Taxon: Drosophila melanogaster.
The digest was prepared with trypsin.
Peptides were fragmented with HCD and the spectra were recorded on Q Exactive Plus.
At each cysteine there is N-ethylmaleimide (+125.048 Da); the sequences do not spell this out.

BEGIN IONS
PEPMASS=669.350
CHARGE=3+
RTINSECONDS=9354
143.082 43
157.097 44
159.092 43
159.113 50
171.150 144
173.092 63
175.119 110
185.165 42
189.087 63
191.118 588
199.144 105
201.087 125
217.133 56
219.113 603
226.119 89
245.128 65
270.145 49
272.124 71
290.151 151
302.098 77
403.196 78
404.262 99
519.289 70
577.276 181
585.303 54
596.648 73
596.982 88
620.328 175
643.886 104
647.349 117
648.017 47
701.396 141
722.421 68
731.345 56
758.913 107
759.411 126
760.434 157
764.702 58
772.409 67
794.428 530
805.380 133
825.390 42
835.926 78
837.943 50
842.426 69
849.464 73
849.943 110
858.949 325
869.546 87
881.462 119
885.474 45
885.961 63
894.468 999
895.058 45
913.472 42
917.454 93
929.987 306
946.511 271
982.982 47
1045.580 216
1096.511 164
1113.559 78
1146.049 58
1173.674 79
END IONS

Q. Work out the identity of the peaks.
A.
175.119	y1
404.262	y3
519.289	y4
647.349	y5
760.434	y6
946.511	y7
1045.580	y8
1173.674	y9
643.886	y10(2+)
701.396	y11(2+)
758.913	y12(2+)
794.428	y13(2+)
858.949	y14(2+)
894.468	y15(2+)
596.648	y15(3+)
929.987	y16(2+)
620.328	y16(3+)
219.113	b2
290.151	b3
849.943	y14-H2O(2+)
885.961	y15-NH3(2+)
191.118	a2
143.082	internal-AA
173.092	internal-AE-CO
201.087	internal-AE
272.124	internal-AAE
302.098	internal-ADD
159.092	immonium W
596.982	y15(3+) 13C
759.411	y12(2+) 13C

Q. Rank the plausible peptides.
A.
#1 FAAEADDLKVWLQDKTR (very strong)